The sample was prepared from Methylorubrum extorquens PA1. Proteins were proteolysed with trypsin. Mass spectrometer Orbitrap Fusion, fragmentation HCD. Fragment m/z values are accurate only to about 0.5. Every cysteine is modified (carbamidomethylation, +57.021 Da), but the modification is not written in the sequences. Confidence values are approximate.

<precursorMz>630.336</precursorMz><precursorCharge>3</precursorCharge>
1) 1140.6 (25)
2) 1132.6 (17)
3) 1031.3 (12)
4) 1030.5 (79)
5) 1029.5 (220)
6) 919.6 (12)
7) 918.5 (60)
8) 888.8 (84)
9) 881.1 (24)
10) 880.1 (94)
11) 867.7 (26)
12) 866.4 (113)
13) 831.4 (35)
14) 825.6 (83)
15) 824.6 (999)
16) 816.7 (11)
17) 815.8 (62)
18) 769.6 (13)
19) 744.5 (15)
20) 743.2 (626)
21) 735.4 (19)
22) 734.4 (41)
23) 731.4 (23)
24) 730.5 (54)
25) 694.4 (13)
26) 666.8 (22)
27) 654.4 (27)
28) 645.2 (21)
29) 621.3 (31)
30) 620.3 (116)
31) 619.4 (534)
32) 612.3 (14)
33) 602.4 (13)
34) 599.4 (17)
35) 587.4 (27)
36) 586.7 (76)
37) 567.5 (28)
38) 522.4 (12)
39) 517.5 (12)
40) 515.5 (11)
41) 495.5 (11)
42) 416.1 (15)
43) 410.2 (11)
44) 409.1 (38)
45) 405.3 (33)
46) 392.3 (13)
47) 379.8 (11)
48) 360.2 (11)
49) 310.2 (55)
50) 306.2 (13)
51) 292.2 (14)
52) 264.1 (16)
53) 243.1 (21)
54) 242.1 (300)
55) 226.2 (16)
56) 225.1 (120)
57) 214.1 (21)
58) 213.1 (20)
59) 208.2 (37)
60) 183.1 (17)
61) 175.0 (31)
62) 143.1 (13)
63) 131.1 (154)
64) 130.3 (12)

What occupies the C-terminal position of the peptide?
Arginine, symbol R.

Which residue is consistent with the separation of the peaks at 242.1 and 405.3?
The two peaks differ by 163.2; this matches tyrosine (Y), residue mass 163.1.

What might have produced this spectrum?
1. LQYPVRVDSPDPIYAR: near certain

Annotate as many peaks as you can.
175.0 y1 | 409.1 y3 | 619.4 y5 | 310.2 y5²⁺ | 734.4 y6 | 831.4 y7 | 918.5 y8 | 645.2 y11²⁺ | 743.2 y13²⁺ | 824.6 y14²⁺ | 888.8 y15²⁺ | 242.1 b2 | 405.3 b3 | 225.1 b2-NH3 | 214.1 a2 | 410.2 y3 13C | 620.3 y5 13C | 735.4 y6 13C | 919.6 y8 13C